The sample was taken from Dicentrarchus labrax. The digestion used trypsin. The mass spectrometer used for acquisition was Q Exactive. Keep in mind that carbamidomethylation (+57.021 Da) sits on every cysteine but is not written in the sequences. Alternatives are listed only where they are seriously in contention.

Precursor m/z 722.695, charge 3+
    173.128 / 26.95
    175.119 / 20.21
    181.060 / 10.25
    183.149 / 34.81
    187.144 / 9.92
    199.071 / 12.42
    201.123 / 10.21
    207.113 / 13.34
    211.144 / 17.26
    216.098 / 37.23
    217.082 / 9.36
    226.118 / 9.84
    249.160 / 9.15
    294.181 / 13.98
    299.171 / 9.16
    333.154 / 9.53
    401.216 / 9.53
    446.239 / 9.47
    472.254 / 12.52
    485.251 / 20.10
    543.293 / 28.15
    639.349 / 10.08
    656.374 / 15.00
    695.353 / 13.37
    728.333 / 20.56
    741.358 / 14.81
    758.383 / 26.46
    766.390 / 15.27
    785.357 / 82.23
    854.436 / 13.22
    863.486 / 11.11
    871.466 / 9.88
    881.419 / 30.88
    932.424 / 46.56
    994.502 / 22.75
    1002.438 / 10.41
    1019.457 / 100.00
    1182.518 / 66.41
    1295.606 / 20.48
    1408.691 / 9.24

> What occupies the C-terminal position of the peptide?
R (arginine).

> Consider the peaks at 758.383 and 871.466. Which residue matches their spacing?
Measured gap 113.083 versus residue mass 113.084: a match to leucine or isoleucine (L/I).

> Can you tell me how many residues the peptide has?
Residue count: 18.

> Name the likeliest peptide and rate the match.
{"TNPIFNALLYSFGNEFYR": 0.99}

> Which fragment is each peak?
ion	m/z
y(8)	1019.457
y(6)	785.357
y(9)	1182.518
y(7)	932.424
b(2)	216.098
int PI-CO	183.149
int PIFNA	543.293
b(7)	758.383
y(5)	728.333
y(10)	1295.606
y(1)	175.119
y(3)	485.251
int PI	211.144
int PIFNAL	656.374
b(7)-NH3	741.358
b(8)-NH3	854.436
int NPIF	472.254
b(2)-NH3	199.071
y(8)-NH3	1002.438
b(8)	871.466
int FNA	333.154
int IFNA	446.239
y(11)	1408.691
int NAL	299.171

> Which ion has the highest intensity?
That peak, m/z 1019.457, is y(8): the last 8 residues (SFGNEFYR), charge 1+.

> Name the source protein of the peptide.
RPE-retinal G protein-coupled receptor (A0A8C4I909), residues 256 to 273 (shared; other genes: 1).

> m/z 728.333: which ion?
Peak at m/z 728.333, assigned y(5): the last 5 residues (NEFYR), charge 1+.